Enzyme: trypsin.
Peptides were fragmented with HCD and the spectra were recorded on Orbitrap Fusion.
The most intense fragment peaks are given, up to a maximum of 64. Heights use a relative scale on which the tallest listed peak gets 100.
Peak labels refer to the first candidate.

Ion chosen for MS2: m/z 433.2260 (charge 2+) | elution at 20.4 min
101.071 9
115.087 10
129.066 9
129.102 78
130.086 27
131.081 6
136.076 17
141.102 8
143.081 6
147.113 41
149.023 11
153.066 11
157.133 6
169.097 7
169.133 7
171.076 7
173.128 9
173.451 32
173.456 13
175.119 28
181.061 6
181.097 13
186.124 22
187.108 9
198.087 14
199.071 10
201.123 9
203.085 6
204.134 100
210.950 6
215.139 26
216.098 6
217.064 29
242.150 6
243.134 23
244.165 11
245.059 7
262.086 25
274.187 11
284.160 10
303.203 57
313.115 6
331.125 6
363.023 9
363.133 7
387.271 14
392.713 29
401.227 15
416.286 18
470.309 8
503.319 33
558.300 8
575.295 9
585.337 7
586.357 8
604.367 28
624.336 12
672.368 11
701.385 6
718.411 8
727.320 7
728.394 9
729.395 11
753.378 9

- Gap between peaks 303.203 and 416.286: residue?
  Gap: 113.083 | Match: leucine or isoleucine (L/I) | Residue mass: 113.084

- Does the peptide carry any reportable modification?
  Reportable modification: yes; oxidation on M1.

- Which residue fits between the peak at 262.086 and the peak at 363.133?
  Delta = 101.047; match: threonine (T) (residue mass 101.048).

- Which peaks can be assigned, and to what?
  129.102 → y1-H2O
130.086 → y1-NH3
147.113 → y1
186.124 → y2-H2O
187.108 → y2-NH3
198.087 → b2-CH4SO
204.134 → y2
245.059 → b2-NH3
262.086 → b2
303.203 → y3
363.133 → b3
401.227 → precursor-CH4SO++
416.286 → y4
503.319 → y5
586.357 → y6-H2O
604.367 → y6
701.385 → y7-NH3
718.411 → y7

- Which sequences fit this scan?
  M[+15.9949]NTSIVGK
Estimated confidence: confident, 99%

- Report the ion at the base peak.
  m/z 204.134 corresponds to y2, i.e. the last 2 residues (GK), charge 1+.

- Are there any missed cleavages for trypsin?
  Zero.